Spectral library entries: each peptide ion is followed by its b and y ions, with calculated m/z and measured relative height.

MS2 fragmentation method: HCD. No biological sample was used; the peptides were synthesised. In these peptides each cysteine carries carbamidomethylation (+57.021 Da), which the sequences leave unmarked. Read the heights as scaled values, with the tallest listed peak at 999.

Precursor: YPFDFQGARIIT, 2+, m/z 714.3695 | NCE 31
120.066 50 y(1)+
233.150 50 y(2)+
261.123 450 b(2)+
408.192 100 b(3)+
502.335 90 y(4)+
510.777 20 y(9)++
523.219 220 b(4)+
541.756 250 b(9)++
584.311 110 y(10)++
598.298 220 b(10)++
630.393 769 y(6)+
632.838 769 y(11)++
654.840 110 b(11)++
670.287 30 b(5)+
758.452 529 y(7)+
798.346 40 b(6)+
905.520 779 y(8)+
1020.547 999 y(9)+
1082.505 40 b(9)+
1167.616 889 y(10)+
1195.589 40 b(10)+
1264.668 180 y(11)+

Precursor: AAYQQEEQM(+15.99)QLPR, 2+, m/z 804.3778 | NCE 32
143.081 50 b(2)+
175.119 100 y(1)+
272.172 999 y(2)+
306.145 130 b(3)+
385.256 230 y(3)+
434.203 90 b(4)+
513.314 140 y(4)+
562.262 60 b(5)+
587.780 10 y(9)++
651.809 20 y(10)++
660.350 150 y(5)+
691.305 40 b(6)+
733.341 20 y(11)++
788.408 190 y(6)+
820.347 20 b(7)+
917.451 280 y(7)+
948.406 20 b(8)+
1046.494 400 y(8)+
1095.441 20 b(9)+
1174.552 410 y(9)+
1302.611 110 y(10)+
1465.674 10 y(11)+

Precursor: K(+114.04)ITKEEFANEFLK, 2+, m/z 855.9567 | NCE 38
147.113 999 y(1)+
260.197 749 y(2)+
356.229 370 b(2)+
407.265 460 y(3)+
457.277 330 b(3)+
531.285 190 b(8)++
650.351 180 y(5)+
714.414 240 b(5)+
721.388 210 y(6)+
843.457 410 b(6)+
868.456 270 y(7)+
990.525 260 b(7)+
1061.563 470 b(8)+
1126.542 260 y(9)+
1355.684 310 y(11)+

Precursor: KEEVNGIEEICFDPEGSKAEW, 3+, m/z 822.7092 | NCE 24
205.097 360 y(1)+
334.140 40 y(2)+
450.227 50 b(8)++
452.214 739 y(8)++
486.256 110 b(4)+
509.727 170 y(9)++
514.748 150 b(9)++
533.272 50 y(4)+
571.290 80 b(10)++
583.262 60 y(10)++
600.299 50 b(5)+
651.306 70 b(11)++
657.320 90 b(6)+
663.277 130 y(11)++
677.325 200 y(6)+
719.819 70 y(12)++
770.404 270 b(7)+
782.353 130 b(13)++
806.368 80 y(7)+
899.447 150 b(8)+
903.421 999 y(8)+
1018.448 290 y(9)+
1028.490 320 b(9)+
1066.994 160 b(19)++
1131.515 390 b(20)++
1141.573 410 b(10)+
1165.516 190 y(10)+
1301.604 80 b(11)+
1325.547 130 y(11)+

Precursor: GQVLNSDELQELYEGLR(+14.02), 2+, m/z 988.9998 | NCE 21
186.087 140 b(2)+
189.135 180 y(1)+
285.156 679 b(3)+
359.240 629 y(3)+
398.240 529 b(4)+
488.283 390 y(4)+
512.283 170 b(5)+
651.346 689 y(5)+
764.430 220 y(6)+
846.926 919 y(14)++
893.473 440 y(7)+
896.460 729 y(15)++
956.468 400 b(9)+
1021.531 819 y(8)+
1084.527 160 b(10)+
1134.615 370 y(9)+
1213.570 200 b(11)+
1263.658 420 y(10)+
1326.654 340 b(12)+
1378.685 579 y(11)+
1465.717 679 y(12)+
1579.760 999 y(13)+

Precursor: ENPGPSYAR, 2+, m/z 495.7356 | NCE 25
244.093 110 b(2)+
246.156 20 y(2)+
297.156 40 y(5)++
374.193 999 y(7)++
398.167 10 b(4)+
409.219 10 y(3)+
431.214 20 y(8)++
593.304 150 y(5)+
650.326 70 y(6)+
747.378 290 y(7)+

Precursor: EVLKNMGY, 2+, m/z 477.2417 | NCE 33
182.081 999 y(1)+
229.118 200 b(2)+
239.103 500 y(2)+
363.186 50 y(6)++
370.143 50 y(3)+
412.720 10 y(7)++
484.186 110 y(4)+
584.340 40 b(5)+
612.281 649 y(5)+
715.381 20 b(6)+
725.365 480 y(6)+
772.402 30 b(7)+
824.433 10 y(7)+

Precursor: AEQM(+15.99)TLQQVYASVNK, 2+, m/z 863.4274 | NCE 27
147.113 160 y(1)+
201.087 180 b(2)+
261.156 929 y(2)+
329.146 490 b(3)+
360.224 90 y(3)+
447.256 609 y(4)+
476.181 190 b(4)+
518.293 719 y(5)+
577.229 140 b(5)+
681.357 999 y(6)+
690.313 140 b(6)+
763.388 240 y(13)++
780.425 400 y(7)+
908.484 599 y(8)+
946.430 170 b(8)+
1036.542 889 y(9)+
1045.498 320 b(9)+
1149.626 400 y(10)+
1208.562 100 b(10)+
1250.674 629 y(11)+
1397.709 210 y(12)+